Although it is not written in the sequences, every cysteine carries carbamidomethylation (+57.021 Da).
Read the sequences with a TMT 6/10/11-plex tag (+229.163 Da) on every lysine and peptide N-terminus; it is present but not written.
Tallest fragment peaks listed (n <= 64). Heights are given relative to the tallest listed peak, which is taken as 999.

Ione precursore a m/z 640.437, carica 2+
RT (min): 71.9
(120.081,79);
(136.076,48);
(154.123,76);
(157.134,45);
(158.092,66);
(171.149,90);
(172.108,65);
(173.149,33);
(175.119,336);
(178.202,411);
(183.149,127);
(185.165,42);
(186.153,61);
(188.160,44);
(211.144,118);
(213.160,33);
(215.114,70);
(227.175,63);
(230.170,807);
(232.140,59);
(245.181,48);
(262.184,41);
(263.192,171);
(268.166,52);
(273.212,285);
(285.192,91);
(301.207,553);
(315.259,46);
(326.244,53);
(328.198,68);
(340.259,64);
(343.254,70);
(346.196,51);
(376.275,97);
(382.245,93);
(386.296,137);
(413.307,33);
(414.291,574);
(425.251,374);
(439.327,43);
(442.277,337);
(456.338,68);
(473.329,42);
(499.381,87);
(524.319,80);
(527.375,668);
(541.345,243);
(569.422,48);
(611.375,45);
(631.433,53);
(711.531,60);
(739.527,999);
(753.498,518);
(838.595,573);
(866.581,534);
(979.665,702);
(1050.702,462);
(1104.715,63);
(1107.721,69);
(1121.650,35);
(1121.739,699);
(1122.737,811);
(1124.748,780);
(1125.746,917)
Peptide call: ALLLVVPLGR (0.99)
Formula: C58[13C]4H111N14[15N]O13
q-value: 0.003
Protein's organism: Mus musculus
Observed mass: 1278.859 Da
Termini: one end was not made by the enzyme
Peak annotations:
ion	m/z
y1-NH3	158.092
y1	175.119
internal PL-CO	183.149
internal LV-CO	185.165
internal PL	211.144
internal LV	213.160
y2-NH3	215.114
internal LL	227.175
whole tag	230.170
y2	232.140
internal PLG	268.166
a1	273.212
b1	301.207
internal LLV	326.244
y3-NH3	328.198
internal LLL	340.259
a2	386.296
b2	414.291
y4-NH3	425.251
internal LLLV	439.327
y4	442.277
a3	499.381
y5-NH3	524.319
b3	527.375
y5	541.345
prec-H2O^2+	631.433
a5	711.531
b5	739.527
y7	753.498
b6	838.595
y8	866.581
y9	979.665

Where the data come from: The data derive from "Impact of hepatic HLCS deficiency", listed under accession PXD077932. Source species: Mus musculus. The sample: run type: fraction series; material: liver; genotype: Hlcs floxed; time: 24 h fasted; tmt mix: eGFP-injected control and iCre-injected Hlcs liver knockout; fraction: 23. Proteolytic enzyme: trypsin. Spectra were acquired by HCD fragmentation; the instrument was Orbitrap Fusion Lumos.